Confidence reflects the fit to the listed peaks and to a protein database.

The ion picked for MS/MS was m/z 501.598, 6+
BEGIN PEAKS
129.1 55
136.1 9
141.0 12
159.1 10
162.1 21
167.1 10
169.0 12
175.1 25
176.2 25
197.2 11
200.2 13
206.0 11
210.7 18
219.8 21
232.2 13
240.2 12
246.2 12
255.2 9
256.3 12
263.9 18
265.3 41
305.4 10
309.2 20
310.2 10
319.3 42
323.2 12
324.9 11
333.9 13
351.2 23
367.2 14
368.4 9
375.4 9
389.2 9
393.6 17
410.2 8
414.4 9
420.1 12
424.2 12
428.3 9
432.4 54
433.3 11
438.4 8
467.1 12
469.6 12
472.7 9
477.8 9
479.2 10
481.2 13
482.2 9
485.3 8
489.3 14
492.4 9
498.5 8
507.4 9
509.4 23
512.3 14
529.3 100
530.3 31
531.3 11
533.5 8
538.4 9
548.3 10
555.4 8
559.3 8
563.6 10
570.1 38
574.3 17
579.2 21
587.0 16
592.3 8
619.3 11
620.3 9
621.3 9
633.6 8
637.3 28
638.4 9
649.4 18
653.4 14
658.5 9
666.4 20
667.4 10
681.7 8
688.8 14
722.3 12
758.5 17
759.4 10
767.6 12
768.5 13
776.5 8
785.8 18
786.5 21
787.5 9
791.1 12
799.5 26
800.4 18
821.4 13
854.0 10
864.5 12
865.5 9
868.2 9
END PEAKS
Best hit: RGHSAQIAKPIRPGQHPAAS[+79.9663]PTHPGTVR
Estimated confidence: confident, 98%
Molecular formula: C126H207N46O38P; Source protein: Kinesin-1 heavy chain (Kif5b, Q61768); Protein positions: 914-941; Species: Mus musculus; Neutral mass: 3003.544 Da; Stretches of unproven order: R1-H3, S4-A5, I7-A8, K9-G14, P17-S20, P21-T22, G25-V27
Fragment ions: 129.1 [a1], 175.1 [y1], 265.3 [y5++], 319.3 [b6++], 323.2 [a3], 351.2 [b3], 432.4 [y4], 433.3 [y4 M+1], 509.4 [b5], 529.3 [y5], 530.3 [y5 M+1], 637.3 [b6], 638.4 [b6 M+1], 666.4 [y6], 667.4 [y6 M+1], 768.5 [y14++], 799.5 [b15++], 821.4 [b8], 864.5 [y8], 865.5 [y8 M+1], 868.2 [b16++]

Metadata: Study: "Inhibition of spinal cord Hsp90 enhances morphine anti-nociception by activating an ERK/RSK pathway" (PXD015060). The sample was prepared from Mus musculus. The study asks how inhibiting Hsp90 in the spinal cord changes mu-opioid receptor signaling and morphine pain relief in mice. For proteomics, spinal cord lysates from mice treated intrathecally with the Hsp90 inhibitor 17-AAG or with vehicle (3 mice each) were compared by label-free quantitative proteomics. Conditions of this sample: material: spinal cord lysate; extract: SDS-PAGE gel slice, in-gel trypsin digest. Spectra were acquired on Orbitrap Fusion Lumos. The fragment scans are low resolution (about ±0.5 m/z).